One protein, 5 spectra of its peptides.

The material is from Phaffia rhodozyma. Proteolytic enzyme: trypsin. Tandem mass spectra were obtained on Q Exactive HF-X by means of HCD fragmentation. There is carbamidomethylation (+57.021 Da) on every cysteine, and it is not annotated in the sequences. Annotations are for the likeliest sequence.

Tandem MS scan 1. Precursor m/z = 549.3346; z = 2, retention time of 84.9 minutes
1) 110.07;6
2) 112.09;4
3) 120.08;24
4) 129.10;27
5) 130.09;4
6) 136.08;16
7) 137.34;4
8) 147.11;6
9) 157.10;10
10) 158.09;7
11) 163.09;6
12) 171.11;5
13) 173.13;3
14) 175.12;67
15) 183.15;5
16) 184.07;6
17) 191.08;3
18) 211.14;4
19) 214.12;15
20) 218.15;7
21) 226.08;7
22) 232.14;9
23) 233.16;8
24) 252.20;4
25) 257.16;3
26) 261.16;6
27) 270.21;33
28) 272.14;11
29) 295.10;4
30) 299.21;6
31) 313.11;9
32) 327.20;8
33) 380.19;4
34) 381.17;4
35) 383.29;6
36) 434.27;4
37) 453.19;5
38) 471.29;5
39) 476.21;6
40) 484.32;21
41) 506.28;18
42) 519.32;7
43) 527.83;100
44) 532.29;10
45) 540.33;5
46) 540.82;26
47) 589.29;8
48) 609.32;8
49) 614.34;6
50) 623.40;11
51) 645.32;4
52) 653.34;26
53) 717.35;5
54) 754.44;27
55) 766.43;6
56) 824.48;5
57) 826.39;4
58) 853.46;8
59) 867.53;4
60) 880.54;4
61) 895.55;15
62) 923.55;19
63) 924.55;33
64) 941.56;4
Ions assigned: y1 at 175.12; y4 at 484.32; y8(2+) at 471.29; b1 at 157.10; b2 at 214.12; b3 at 327.20; b5 at 614.34; b7 at 824.48; b8 at 923.55; y1-NH3 at 158.09; y2-NH3 at 257.16; y5-NH3 at 623.40; y6-NH3 at 754.44; y7-NH3 at 867.53; y7-NH3(2+) at 434.27; y8-NH3 at 924.55; a1 at 129.10; a3 at 299.21; a8 at 895.55; prec-H2O(2+) at 540.33; prec-NH3(2+) at 540.82; internal GL at 171.11; internal PL-CO at 183.15; internal PL at 211.14; R-NH3 immonium at 112.09
Proposed sequence: [Carbamyl]-LGLMRPLVR - 85%

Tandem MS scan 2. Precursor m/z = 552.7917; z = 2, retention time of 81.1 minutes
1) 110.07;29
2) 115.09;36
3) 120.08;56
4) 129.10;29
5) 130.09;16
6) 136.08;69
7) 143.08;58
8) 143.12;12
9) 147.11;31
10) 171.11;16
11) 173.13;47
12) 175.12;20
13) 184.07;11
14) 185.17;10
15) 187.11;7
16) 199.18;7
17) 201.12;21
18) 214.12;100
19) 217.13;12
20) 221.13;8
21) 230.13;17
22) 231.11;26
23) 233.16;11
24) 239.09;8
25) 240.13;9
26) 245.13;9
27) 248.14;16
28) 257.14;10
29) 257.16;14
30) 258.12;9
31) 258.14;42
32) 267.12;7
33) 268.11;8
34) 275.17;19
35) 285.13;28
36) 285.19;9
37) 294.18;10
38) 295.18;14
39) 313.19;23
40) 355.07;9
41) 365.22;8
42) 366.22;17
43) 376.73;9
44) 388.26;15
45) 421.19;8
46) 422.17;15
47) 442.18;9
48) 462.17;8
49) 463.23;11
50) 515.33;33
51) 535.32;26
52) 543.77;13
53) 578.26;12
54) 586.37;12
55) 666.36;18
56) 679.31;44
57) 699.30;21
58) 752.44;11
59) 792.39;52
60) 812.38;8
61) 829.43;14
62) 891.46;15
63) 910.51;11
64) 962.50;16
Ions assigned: y1 at 147.11; y4 at 463.23; y5 at 578.26; y6 at 679.31; y7 at 792.39; y8 at 891.46; y9 at 962.50; b1 at 143.08; b2 at 214.12; b3 at 313.19; y1-H2O at 129.10; y1-NH3 at 130.09; y2-NH3 at 201.12; a1 at 115.09; a3 at 285.19; internal TDNM at 462.17
Proposed sequence: [Carbamyl]-VAVITDNMAK - 85%

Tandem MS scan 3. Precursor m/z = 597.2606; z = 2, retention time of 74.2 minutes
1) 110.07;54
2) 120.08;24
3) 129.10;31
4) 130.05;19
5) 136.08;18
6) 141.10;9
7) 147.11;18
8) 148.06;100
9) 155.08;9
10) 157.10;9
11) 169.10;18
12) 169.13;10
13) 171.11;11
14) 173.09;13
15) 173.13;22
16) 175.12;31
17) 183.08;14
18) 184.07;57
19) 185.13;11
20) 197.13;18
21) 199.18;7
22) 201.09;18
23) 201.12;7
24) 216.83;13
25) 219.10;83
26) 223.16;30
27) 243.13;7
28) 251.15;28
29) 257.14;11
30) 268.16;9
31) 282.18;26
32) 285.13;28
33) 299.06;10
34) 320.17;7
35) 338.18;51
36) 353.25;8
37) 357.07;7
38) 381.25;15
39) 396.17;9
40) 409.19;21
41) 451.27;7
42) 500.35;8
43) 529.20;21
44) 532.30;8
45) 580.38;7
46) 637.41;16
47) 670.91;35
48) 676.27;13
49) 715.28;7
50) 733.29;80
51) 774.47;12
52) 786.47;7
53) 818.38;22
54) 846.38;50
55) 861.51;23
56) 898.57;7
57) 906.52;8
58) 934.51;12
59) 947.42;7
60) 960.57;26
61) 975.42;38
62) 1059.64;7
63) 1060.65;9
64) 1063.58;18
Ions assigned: y1 at 148.06; y2 at 219.10; b2 at 285.13; b4 at 529.20; b5 at 676.27; b6 at 733.29; b7 at 846.38; b8 at 975.42; y1-H2O at 130.05; y2-H2O at 201.09; b3-H2O at 396.17; b6-H2O at 715.28; a2 at 257.14; a7 at 818.38; a8 at 947.42; internal GL at 171.11; internal LE at 243.13; H immonium at 110.07; F immonium at 120.08
Proposed sequence: HFEDFGLEAE - 99%

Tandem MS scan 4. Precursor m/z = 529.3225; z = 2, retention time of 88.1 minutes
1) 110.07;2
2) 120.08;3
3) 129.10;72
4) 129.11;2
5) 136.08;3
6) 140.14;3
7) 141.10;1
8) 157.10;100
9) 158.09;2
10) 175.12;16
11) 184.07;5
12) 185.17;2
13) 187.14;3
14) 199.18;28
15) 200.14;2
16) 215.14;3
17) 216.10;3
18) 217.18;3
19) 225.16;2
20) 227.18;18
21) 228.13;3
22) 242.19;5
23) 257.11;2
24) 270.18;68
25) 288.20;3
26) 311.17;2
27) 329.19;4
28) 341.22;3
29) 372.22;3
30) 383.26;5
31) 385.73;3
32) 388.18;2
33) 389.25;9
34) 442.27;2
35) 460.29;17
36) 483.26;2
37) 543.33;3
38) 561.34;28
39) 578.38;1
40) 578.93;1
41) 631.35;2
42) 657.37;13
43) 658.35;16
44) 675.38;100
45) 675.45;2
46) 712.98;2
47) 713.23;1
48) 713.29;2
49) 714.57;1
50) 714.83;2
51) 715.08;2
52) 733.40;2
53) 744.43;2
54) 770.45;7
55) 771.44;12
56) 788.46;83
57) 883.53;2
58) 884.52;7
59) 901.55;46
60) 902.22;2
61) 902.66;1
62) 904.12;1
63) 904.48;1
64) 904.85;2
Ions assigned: y1 at 175.12; y2 at 288.20; y3 at 389.25; y4 at 460.29; y5 at 561.34; y6 at 675.38; y7 at 788.46; y8 at 901.55; b1 at 157.10; b2 at 270.18; b3 at 383.26; b8 at 883.53; y1-NH3 at 158.09; y3-NH3 at 372.22; y5-H2O at 543.33; y6-H2O at 657.37; y6-NH3 at 658.35; y6-H2O(2+) at 329.19; y7-NH3 at 771.44; y7-H2O(2+) at 385.73; y8-NH3 at 884.52; a1 at 129.10; a2 at 242.19; internal TL-CO at 187.14; internal LL-CO at 199.18; internal LN-CO at 200.14; internal TL at 215.14; internal NT at 216.10; internal LL at 227.18; internal LN at 228.13; internal LLN at 341.22; internal NTAT at 388.18
Proposed sequence: [Carbamyl]-ILLNTATLR - 85%

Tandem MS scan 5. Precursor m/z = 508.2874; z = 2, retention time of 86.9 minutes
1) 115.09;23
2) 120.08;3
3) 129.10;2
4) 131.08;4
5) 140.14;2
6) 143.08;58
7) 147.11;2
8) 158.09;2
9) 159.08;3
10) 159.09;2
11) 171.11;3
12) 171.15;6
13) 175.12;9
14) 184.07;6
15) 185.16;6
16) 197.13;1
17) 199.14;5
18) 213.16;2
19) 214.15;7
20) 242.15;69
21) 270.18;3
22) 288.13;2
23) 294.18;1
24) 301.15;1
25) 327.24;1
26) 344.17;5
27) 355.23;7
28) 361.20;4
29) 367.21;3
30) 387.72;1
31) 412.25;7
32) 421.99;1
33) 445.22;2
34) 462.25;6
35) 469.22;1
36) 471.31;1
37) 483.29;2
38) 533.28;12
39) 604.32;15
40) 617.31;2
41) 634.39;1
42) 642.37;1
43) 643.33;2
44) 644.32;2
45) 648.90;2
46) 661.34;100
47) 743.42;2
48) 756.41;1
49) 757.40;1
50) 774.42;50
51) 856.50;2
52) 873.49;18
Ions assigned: y1 at 175.12; y2 at 361.20; y3 at 462.25; y4 at 533.28; y5 at 604.32; y6 at 661.34; y7 at 774.42; y7(2+) at 387.72; y8 at 873.49; b1 at 143.08; b2 at 242.15; b3 at 355.23; b4 at 412.25; b5 at 483.29; y1-NH3 at 158.09; y2-NH3 at 344.17; y3-NH3 at 445.22; y6-H2O at 643.33; y6-NH3 at 644.32; y7-H2O at 756.41; y7-NH3 at 757.40; a1 at 115.09; a2 at 214.15; a3 at 327.24; internal LG at 171.11; internal VL-CO at 185.16; internal VL at 213.16; internal VLG at 270.18; internal TW at 288.13; internal GAAT at 301.15; W immonium at 159.09
Proposed sequence: [Carbamyl]-VVLGAATWR - 85%

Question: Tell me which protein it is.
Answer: Elongation factor 3 (A0A0F7SH72).

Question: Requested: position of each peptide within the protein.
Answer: VAVITDNMAK (261-270), ILLNTATLR (443-451), LGLMRPLVR (860-868), HFEDFGLEAE (874-883), VVLGAATWR (901-909).

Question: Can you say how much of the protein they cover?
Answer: Coverage by residue: 47 of 1040 (5%).